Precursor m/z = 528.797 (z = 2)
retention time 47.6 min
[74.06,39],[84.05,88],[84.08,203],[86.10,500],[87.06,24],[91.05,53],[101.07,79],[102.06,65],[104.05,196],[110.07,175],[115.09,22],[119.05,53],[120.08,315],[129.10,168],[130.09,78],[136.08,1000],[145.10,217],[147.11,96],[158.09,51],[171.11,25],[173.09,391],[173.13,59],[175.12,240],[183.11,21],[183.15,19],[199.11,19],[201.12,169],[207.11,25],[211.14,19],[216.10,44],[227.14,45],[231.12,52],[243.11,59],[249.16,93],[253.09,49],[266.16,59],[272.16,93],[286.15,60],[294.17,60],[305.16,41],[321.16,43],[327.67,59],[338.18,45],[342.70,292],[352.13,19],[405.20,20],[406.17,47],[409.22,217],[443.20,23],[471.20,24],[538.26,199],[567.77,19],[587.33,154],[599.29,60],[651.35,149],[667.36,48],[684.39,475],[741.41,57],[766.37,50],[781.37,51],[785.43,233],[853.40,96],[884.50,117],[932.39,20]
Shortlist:
  TAVTPPMLAR: confident
Chemical formula: C46H81N13O13S
Monoisotopic mass: 1055.5798 Da
Share of listed intensity explained: 45%
Bonds covered: 5 of 9
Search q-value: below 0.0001
Observed mass: 1055.579 Da
Interpreted peaks: 175.12: y1, 587.33: y5, 294.17: y5++, 684.39: y6, 342.70: y6++, 785.43: y7, 884.50: y8, 173.09: b2, 272.16: b3, 158.09: y1-NH3, 667.36: y6-NH3, 74.06: a1, 145.10: a2, 171.11: int. AV, 173.13: int. VT-CO, 183.11: int. VT-H2O, 199.11: int. TP, 201.12: int. VT, 86.10: imm L/I, 104.05: imm M
Probable co-eluting peptide: KHDAFMSDLEAYR (3+), giving 266.16: b2, 338.18: y2, 409.22: y3, 538.26: y4, 651.35: y5, 766.37: y6, 853.40: y7, 932.39: b8

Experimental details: The origin of the sample is Dreissena polymorpha. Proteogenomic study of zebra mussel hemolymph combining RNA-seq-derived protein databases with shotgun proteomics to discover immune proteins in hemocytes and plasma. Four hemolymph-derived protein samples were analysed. The sample was digested using trypsin. MS instrument: Q Exactive.